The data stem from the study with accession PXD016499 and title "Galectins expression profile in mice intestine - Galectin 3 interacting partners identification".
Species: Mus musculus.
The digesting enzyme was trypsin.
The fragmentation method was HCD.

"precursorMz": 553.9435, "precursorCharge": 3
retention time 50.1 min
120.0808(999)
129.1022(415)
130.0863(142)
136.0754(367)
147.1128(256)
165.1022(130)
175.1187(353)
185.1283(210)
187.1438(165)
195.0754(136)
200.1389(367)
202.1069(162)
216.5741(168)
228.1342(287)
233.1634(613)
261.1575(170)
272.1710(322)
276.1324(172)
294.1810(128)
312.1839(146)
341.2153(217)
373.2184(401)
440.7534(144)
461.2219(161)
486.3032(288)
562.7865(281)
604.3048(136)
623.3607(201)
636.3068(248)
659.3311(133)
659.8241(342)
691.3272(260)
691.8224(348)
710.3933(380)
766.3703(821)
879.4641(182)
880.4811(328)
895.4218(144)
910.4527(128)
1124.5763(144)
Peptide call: IFQM(+15.99)DEGLSHITPR
Certainty: almost certain
Monoisotopic mass: 1658.8086 Da; Error: +0.0 ppm; Explained intensity: 51%; Backbone bonds with an ion: 10 of 13; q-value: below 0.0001; Protein: Ubiquitin carboxyl-terminal hydrolase 4 (Usp4, P35123); Location: 546-559; Protein's organism: Mus musculus; Neutral mass: 1658.809 Da; Order not shown by the fragments: I1-F2, D5-E6, G7-L8
Peaks accounted for:
120.0808(999) (immonium F)
129.1022(415) (unknown)
130.0863(142) (unknown)
136.0754(367) (unknown)
147.1128(256) (unknown)
165.1022(130) (unknown)
175.1187(353) (y1)
185.1283(210) (unknown)
187.1438(165) (unknown)
195.0754(136) (unknown)
200.1389(367) (unknown)
202.1069(162) (unknown)
216.5741(168) (unknown)
228.1342(287) (unknown)
233.1634(613) (a2)
261.1575(170) (b2)
272.1710(322) (y2)
276.1324(172) (int(FQ))
294.1810(128) (unknown)
312.1839(146) (y5^2)
341.2153(217) (unknown)
373.2184(401) (y3)
440.7534(144) (y8^2)
461.2219(161) (unknown)
486.3032(288) (y4)
562.7865(281) (y10^2)
604.3048(136) (y11-CH4SO^2)
623.3607(201) (y5)
636.3068(248) (y11^2)
659.3311(133) (unknown)
659.8241(342) (unknown)
691.3272(260) (y12-H2O^2)
691.8224(348) (y12-NH3^2)
710.3933(380) (y6)
766.3703(821) (unknown)
879.4641(182) (unknown)
880.4811(328) (unknown)
895.4218(144) (unknown)
910.4527(128) (unknown)
1124.5763(144) (y10)